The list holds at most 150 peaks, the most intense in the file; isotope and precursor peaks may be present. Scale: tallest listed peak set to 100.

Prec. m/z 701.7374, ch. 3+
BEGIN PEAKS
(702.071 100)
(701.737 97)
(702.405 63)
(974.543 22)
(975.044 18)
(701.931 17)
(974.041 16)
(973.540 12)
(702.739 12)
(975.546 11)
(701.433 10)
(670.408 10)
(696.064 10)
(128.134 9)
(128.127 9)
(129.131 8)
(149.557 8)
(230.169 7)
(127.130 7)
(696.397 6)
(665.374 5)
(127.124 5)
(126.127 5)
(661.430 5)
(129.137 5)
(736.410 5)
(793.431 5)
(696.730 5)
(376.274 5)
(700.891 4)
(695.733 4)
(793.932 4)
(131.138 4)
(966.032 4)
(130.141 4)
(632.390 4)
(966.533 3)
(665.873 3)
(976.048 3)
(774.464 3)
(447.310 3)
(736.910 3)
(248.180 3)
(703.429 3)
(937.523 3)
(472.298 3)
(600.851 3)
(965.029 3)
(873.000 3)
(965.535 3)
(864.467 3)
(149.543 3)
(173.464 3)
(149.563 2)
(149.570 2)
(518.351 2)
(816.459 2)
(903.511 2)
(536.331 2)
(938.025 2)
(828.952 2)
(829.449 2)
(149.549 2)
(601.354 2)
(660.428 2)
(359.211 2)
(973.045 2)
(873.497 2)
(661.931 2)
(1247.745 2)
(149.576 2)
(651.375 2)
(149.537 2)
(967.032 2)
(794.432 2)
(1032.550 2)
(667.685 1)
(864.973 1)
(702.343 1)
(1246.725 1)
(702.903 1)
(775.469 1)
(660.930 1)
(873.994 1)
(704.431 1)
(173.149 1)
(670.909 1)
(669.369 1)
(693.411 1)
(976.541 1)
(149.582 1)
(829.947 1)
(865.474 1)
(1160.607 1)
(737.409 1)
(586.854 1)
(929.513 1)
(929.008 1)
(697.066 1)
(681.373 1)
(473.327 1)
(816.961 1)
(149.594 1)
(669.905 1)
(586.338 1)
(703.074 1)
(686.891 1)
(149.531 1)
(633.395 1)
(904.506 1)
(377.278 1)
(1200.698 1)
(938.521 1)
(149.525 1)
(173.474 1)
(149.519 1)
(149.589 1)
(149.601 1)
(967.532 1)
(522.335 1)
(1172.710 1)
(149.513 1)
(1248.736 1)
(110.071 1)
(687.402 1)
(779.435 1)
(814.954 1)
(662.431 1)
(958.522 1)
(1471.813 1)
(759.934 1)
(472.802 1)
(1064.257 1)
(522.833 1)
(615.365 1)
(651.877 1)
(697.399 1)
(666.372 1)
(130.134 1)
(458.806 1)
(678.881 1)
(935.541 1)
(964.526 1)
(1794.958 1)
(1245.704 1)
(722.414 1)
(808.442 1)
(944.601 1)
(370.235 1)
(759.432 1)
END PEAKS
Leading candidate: [+229.1629]-ELNK[+229.1629]QEEAANAAK[+229.1629]
Estimated confidence: very strong, 99%
Next best: none
Modifications: a TMT 6/10/11-plex tag on the N-terminus, a TMT 6/10/11-plex tag on K4 and a TMT 6/10/11-plex tag on K13 | Formula: C82[13C]12H158N21[15N]3O29 | Precursor error: -1.7 ppm | Explained intensity: 67% | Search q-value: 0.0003 | Measured neutral mass: 2102.190 Da | Order not fixed by the main ion series: none
Peaks accounted for: 126.127 -> reporter ion, 127.124 -> reporter ion, 127.130 -> reporter ion, 128.127 -> reporter ion, 128.134 -> reporter ion, 129.131 -> reporter ion, 129.137 -> reporter ion, 130.134 -> reporter ion, 130.141 -> reporter ion, 131.138 -> reporter ion, 230.169 -> whole tag, 359.211 -> b1, 376.274 -> y1, 377.278 -> y1+i, 447.310 -> y2, 472.298 -> b2, 518.351 -> y3, 536.331 -> b5²⁺, 586.338 -> b3, 600.851 -> b6²⁺, 601.354 -> b6²⁺+i, 615.365 -> y4-NH3, 632.390 -> y4, 633.395 -> y4+i, 665.374 -> b7²⁺, 665.873 -> b7²⁺+i, 666.372 -> b7²⁺+2i, 695.733 -> precursor-H2O³⁺, 696.064 -> precursor-NH3³⁺, 696.397 -> precursor-NH3³⁺+i, 696.730 -> precursor-NH3³⁺+2i, 697.066 -> precursor-NH3³⁺+3i, 701.737 -> precursor³⁺, 702.071 -> precursor³⁺+i, 702.405 -> precursor³⁺+2i, 702.739 -> precursor³⁺+3i, 703.429 -> y5, 704.431 -> y5+i, 736.410 -> b9²⁺, 736.910 -> b9²⁺+i, 737.409 -> b9²⁺+2i, 759.432 -> y10²⁺, 759.934 -> y10²⁺+i, 774.464 -> y6, 775.469 -> y6+i, 793.431 -> b10²⁺, 793.932 -> b10²⁺+i, 794.432 -> b10²⁺+2i, 816.459 -> y11²⁺, 816.961 -> y11²⁺+i, 828.952 -> b11²⁺, 829.449 -> b11²⁺+i, 829.947 -> b11²⁺+2i, 864.467 -> b12²⁺, 864.973 -> b12²⁺+i, 865.474 -> b12²⁺+2i, 873.000 -> y12²⁺, 873.497 -> y12²⁺+i, 873.994 -> y12²⁺+2i, 903.511 -> y7, 1032.550 -> y8, 1160.607 -> y9, 1200.698 -> b6, 1471.813 -> b9

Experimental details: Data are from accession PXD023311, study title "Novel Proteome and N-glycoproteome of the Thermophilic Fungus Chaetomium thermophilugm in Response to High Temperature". The biological source of the sample is Thermochaetoides thermophila. Protease: trypsin. The instrument in this experiment was Q Exactive Plus; ions were fragmented by HCD.